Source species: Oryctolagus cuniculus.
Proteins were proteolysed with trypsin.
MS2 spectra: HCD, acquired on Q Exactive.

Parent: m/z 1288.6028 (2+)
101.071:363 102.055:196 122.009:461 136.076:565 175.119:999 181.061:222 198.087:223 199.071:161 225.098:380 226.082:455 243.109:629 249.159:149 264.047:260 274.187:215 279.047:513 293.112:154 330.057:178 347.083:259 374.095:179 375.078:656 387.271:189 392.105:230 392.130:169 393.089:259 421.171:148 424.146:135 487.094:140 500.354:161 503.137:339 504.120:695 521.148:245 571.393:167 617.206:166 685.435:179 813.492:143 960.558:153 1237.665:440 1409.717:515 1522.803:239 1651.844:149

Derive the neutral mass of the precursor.
By the relation M = (m/z − 1.00728) × 2, M is 2575.191 Da.

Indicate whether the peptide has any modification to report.
Yes, it carries methylthio (MMTS) blocking on C3.

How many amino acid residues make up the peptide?
It has 21 residues.

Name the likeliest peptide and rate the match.
QNC(+45.99)ELYEQLGDYNFQNALLVR (98%)

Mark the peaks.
{"101.071": "a1", "102.055": "immonium E", "136.076": "immonium Y", "175.119": "y1", "225.098": "b2-H2O", "226.082": "b2-NH3", "243.109": "b2", "264.047": "internal NC(+45.99)", "274.187": "y2", "279.047": "internal C(+45.99)E", "293.112": "internal YE", "374.095": "b3-H2O", "375.078": "b3-NH3", "387.271": "y3", "392.105": "b3", "392.130": "internal C(+45.99)EL", "393.089": "internal NC(+45.99)E", "421.171": "internal YEQ", "500.354": "y4", "503.137": "b4-H2O", "504.120": "b4-NH3", "521.148": "b4", "571.393": "y5", "617.206": "b5-NH3", "685.435": "y6", "813.492": "y7", "960.558": "y8", "1237.665": "y10", "1409.717": "y12", "1522.803": "y13"}

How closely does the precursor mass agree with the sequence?
That is an error of +2.9 ppm, since the calculated m/z is 1288.5990.

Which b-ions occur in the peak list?
b2, b3 and b4.

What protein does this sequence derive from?
Albumin (ALB, P49065), residues 414 to 434.

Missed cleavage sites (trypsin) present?
None.